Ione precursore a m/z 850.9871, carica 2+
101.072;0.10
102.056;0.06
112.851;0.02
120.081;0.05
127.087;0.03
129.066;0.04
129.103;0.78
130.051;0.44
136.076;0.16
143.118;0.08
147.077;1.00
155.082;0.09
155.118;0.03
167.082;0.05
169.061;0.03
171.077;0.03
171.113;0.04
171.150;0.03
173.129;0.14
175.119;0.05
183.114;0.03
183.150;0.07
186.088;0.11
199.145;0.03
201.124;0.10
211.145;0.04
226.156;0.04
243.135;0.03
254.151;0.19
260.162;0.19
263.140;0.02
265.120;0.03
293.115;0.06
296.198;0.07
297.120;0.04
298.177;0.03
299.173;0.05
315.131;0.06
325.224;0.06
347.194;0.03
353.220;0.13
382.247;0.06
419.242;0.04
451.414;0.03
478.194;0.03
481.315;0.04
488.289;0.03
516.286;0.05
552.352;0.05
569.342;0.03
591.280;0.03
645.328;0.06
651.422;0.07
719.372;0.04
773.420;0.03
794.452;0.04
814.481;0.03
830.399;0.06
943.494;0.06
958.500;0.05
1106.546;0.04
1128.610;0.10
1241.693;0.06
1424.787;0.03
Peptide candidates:
#1 GLKPGVVYEGQLISIQ (confidence 0.99)
Elemental formula: C78H129N19O23
Calculated mass: 1699.9509 Da
Precursor mass error: +5.2 ppm
Bonds covered: 9 of 15
Protein's organism: Homo sapiens
Termini: one end was not made by the enzyme
What each peak is:
y1 +Q 147.077
y2 +I 260.162
y3 +S 347.194
b2 +GL 171.113
b6 552.352
b7 +V 651.422
b8 +Y 814.481
b11 +EGQ 1128.610
b12 +L 1241.693
y1-H2O 129.066
y1-NH3 130.051
y2-NH3 243.135
b14-NH3 1424.787
a2 143.118
internal PG-CO 127.087
internal PG 155.082
internal VV-CO 171.150
internal IS-CO 173.129
internal IS-H2O 183.114
internal GQ 186.088
internal VV 199.145
internal IS 201.124
internal KP 226.156
internal PGV 254.151
internal VY 263.140
internal YE-CO 265.120
internal YE 293.115
internal EGQ-H2O 297.120
internal GQL 299.173
internal EGQ 315.131
internal PGVV 353.220
internal KPGV 382.247
internal YEGQ 478.194
internal PGVVY 516.286
internal PGVVYE 645.328
Imm-Q 101.072
Imm-E 102.056
Imm-Y 136.076

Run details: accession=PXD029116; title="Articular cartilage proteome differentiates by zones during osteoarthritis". Derived from Homo sapiens. Cleaved with trypsin. The experiment used Q Exactive as its mass spectrometer.